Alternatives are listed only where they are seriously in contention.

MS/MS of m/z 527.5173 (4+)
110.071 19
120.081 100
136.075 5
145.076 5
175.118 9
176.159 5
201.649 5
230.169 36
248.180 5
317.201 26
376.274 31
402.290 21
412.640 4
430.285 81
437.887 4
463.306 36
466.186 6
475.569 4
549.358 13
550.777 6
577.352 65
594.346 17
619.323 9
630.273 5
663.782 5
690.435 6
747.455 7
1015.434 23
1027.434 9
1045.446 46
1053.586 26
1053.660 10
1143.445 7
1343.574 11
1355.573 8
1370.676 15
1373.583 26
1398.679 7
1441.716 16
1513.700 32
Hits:
1) (+229.16)-SIFLGTVDPNSDMSK(+229.16) + a calcium ion in place of two protons (+37.947 Da) (site open) [90%]
Precursor neutral mass: 2106.040 Da
What each peak is: 120.081 Imm-F; 230.169 intact tag; 317.201 b1; 376.274 y1; 402.290 a2; 430.285 b2; 463.306 y2; 549.358 a3; 577.352 b3; 594.346 y3; 630.273 y9²⁺; 690.435 b4; 747.455 b5; 1143.445 y8-NH3; 1370.676 a11; 1398.679 b11; 1513.700 b12

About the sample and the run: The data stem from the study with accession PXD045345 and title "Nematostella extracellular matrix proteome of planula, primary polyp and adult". The origin of the sample is Nematostella vectensis. Sample details: material: decellularized mesoglea (extracellular matrix). Enzymatic digestion was performed using trypsin. The instrument in this experiment was Q Exactive.